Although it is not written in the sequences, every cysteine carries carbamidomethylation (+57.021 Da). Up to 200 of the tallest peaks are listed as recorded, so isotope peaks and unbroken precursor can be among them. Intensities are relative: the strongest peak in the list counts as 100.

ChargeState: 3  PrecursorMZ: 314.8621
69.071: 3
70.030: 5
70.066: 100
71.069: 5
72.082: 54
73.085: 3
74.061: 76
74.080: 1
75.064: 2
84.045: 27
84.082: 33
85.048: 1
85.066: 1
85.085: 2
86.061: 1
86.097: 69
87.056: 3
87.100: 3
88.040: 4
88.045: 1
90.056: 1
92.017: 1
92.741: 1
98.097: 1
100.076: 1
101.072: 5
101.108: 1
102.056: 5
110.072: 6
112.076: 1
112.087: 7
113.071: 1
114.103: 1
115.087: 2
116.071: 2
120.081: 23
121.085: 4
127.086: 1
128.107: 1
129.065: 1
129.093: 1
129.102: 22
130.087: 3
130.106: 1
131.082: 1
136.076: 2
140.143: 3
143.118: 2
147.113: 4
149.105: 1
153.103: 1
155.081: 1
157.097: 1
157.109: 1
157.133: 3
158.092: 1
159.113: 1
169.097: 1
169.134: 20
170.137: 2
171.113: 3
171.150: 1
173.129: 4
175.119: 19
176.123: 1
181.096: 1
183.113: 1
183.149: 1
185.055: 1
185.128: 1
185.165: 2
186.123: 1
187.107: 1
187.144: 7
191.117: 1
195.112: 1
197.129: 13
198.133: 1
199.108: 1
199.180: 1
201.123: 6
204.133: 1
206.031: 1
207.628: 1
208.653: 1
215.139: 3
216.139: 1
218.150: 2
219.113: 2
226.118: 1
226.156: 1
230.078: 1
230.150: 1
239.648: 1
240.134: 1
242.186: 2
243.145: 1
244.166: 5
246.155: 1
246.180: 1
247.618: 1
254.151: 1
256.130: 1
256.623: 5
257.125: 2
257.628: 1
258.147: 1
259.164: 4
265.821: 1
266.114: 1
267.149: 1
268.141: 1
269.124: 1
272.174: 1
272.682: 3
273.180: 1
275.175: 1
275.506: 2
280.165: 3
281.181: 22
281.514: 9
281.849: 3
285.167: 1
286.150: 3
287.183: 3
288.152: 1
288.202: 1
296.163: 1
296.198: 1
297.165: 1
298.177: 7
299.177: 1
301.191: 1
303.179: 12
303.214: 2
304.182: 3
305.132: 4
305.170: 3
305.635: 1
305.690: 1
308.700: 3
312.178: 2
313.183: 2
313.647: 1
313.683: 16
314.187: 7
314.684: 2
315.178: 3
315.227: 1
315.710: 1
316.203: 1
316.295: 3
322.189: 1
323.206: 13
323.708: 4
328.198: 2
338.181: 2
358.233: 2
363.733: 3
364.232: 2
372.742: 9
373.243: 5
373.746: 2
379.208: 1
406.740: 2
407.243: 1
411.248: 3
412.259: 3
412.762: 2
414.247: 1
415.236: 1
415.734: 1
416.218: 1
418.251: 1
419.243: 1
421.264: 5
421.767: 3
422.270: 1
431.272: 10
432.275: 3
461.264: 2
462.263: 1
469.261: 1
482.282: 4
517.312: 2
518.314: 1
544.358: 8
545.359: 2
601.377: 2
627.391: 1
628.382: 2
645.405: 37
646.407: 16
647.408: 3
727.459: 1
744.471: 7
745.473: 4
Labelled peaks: y(1) +R = 175.119, y(2) +Q = 303.179, y(3) +K = 431.272, y(3)^2+ = 216.139, y(4) +L = 544.358, y(4)^2+ = 272.682, y(5) +T = 645.405, y(5)^2+ = 323.206, y(6) +V = 744.471, y(6)^2+ = 372.742, y(7)^2+ +P = 421.264, y(7)^3+ = 281.181, b(2) +TP = 199.108, b(3) +V = 298.177, y(1)-H2O = 157.109, y(1)-NH3 = 158.092, y(2)-H2O = 285.167, y(2)-NH3 = 286.150, y(3)-NH3 = 414.247, y(3)-NH3^2+ = 207.628, y(5)-H2O = 627.391, y(5)-NH3 = 628.382, y(6)-H2O^2+ = 363.733, y(7)-H2O^2+ = 412.259, b(2)-H2O = 181.096, b(3)-H2O = 280.165, a(1) = 74.061, a(2) = 171.113, int(PV-CO) = 169.134, int(VT-CO) = 173.129, int(VT-H2O) = 183.113, int(TL-CO) = 187.144, int(PV) = 197.129, int(VT) = 201.123, int(TL) = 215.139, int(LK) = 242.186, immonium P = 70.066, immonium V = 72.082, immonium Q-NH3 = 84.045, immonium K-NH3 = 84.082, immonium L/I = 86.097, immonium Q = 101.072, immonium K = 101.108, immonium R-NH3 = 112.087, immonium P 13C = 71.069, immonium V 13C = 73.085, a(1) 13C = 75.064, immonium Q-NH3 13C = 85.048, immonium K-NH3 13C = 85.085, immonium L/I 13C = 87.100, int(PV-CO) 13C = 170.137, y(1) 13C = 176.123, int(PV) 13C = 198.133, y(4)^2+ 13C = 273.180, y(7)^3+ 13C = 281.514, y(7)^3+ 13C2 = 281.849, y(2) 13C = 304.182, y(5)^2+ 13C = 323.708, y(6)-H2O^2+ 13C = 364.232, y(6)^2+ 13C = 373.243, y(6)^2+ 13C2 = 373.746, y(7)-H2O^2+ 13C = 412.762, y(7)^2+ 13C = 421.767, y(7)^2+ 13C2 = 422.270, y(3) 13C = 432.275, y(4) 13C = 545.359, y(5) 13C = 646.407, y(5) 13C2 = 647.408, y(6) 13C = 745.473
Candidate: TPVTLKQR
Match confidence: 99%
Molecular formula: C41H75N13O12
Explained intensity: 73%
Cleavages seen: 7 of 7
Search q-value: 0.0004
Source protein: Lamina-associated polypeptide 2, isoforms beta/gamma (TMPO, P42167)
Location: 208-215
Neutral mass: 941.564 Da
Residues whose order the peaks leave open: none

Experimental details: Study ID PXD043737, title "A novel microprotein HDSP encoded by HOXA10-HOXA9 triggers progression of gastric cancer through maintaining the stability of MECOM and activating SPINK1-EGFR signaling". The biological material was derived from Homo sapiens. The study asks whether the long noncoding RNA HOXA10-HOXA9 encodes a microprotein (HDSP) and how it drives gastric cancer. Mass spectrometry was used to confirm the endogenous HDSP peptide from gel bands of gastric cancer cells or specimens, to find proteins that bind HDSP or MECOM by Flag pull-down, and to find HLA-bound HDSP peptides. The protein sample was treated with trypsin for digestion. Recorded with HCD fragmentation (instrument: Q Exactive HF).